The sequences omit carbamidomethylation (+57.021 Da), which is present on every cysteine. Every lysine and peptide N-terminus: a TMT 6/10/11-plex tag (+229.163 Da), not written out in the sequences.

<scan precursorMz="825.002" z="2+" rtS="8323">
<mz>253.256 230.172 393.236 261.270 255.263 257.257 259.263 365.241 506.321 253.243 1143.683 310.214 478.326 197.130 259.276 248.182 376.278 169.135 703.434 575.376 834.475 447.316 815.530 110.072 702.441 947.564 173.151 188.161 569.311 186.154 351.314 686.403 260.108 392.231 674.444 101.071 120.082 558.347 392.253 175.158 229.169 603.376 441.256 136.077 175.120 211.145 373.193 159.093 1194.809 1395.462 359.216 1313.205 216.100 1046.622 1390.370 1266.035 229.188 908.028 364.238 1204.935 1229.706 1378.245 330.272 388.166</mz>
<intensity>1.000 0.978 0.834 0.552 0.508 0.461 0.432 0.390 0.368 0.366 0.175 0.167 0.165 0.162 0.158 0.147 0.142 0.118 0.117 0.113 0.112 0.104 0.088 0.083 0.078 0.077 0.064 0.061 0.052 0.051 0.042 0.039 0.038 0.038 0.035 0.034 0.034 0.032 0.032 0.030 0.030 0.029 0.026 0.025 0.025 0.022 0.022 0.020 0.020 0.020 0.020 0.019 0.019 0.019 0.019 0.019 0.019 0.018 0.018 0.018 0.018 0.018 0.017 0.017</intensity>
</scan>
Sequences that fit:
#1 YIPVLMQQAK, probability 99%
Chemical formula: C71[13C]8H131N15[15N]2O18S; Theoretical neutral mass: 1647.9788 Da; Share of listed intensity explained: 47%; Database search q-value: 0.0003; Source protein: Tetratricopeptide repeat protein 30 (MGAL_10B014337, A0A8B6CPP5); Residues: 409-418; Species: Mytilus galloprovincialis
Matched peaks: intact tag (230.172); b1 (393.236); a1 (365.241); b2 (506.321); y8 (1143.683); int. IPV (310.214); a2 (478.326); y1 (376.278); y4 (703.434); y3 (575.376); y5 (834.475); y2 (447.316); b5 (815.530); b4 (702.441); y6 (947.564); int. PVLMQ (569.311); y4-NH3 (686.403); a4 (674.444); immonium Q (101.071); y3-NH3 (558.347); b3 (603.376); int. PVLM (441.256); immonium Y (136.077); int. LMQ (373.193); y7 (1046.622); int. MQQ (388.166)

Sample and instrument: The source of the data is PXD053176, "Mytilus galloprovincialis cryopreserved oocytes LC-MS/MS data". The specimen is from Mytilus galloprovincialis. Recorded for this sample: material: oocytes; multiplexed conditions: seawater control, DMSO 1.5 M, ethylene glycol 1.5 M, each cryoprotectant with flash freezing or monitored slow freezing; fraction: 8. Proteins were cut into peptides with trypsin. The spectra were recorded on LTQ Orbitrap Elite.